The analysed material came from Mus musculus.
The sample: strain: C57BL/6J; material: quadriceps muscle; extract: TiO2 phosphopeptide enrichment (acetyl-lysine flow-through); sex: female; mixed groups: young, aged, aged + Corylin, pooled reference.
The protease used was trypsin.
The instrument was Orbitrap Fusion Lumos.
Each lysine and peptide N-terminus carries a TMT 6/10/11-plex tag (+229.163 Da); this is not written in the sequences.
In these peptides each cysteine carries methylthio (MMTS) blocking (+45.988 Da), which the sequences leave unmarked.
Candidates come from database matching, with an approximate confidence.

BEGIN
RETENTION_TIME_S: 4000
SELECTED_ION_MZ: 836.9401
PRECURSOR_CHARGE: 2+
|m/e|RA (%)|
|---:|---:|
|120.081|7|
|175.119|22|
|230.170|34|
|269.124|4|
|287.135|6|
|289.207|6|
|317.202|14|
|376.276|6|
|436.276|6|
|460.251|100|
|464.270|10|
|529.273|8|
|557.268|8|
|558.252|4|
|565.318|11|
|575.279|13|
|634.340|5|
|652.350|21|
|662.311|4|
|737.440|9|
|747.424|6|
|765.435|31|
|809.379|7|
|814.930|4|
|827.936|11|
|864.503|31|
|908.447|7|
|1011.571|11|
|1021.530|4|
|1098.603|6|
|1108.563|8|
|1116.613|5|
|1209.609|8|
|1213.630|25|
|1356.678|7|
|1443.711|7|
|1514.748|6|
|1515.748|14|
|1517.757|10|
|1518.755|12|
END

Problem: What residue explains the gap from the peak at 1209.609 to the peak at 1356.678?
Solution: It works out to 147.069, which fits phenylalanine (F) (residue mass 147.068).

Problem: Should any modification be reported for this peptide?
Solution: Yes, as follows: deamidation on N9.

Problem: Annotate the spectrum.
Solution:
ion	m/z
Imm-F	120.081
y1	175.119
tag ion	230.170
y2-NH3	287.135
a1	289.207
b1	317.202
a2	436.276
y4	460.251
b2	464.270
y5-H2O	557.268
y5-NH3	558.252
b3	565.318
y5	575.279
b4-H2O	634.340
b4	652.350
y6	662.311
a5	737.440
b5-H2O	747.424
b5	765.435
y7	809.379
prec-H2O 2+	827.936
b6	864.503
y8	908.447
b7	1011.571
y9	1021.530
b8	1098.603
y10	1108.563
y11	1209.609
b9	1213.630
y12	1356.678

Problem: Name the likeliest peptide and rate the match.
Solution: SFTSLVFSN(+0.98)GVER
Est. probability: 99%

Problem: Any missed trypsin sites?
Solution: Zero missed sites.

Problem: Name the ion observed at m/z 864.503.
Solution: Ion: b6. m/z: 864.503. Corresponds to the first 6 residues (SFTSLV), charge 1+.

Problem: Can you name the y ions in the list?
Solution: y1, y4, y5, y6, y7, y8, y9, y10, y11 and y12.

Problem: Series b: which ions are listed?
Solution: b1, b2, b3, b4, b5, b6, b7, b8 and b9.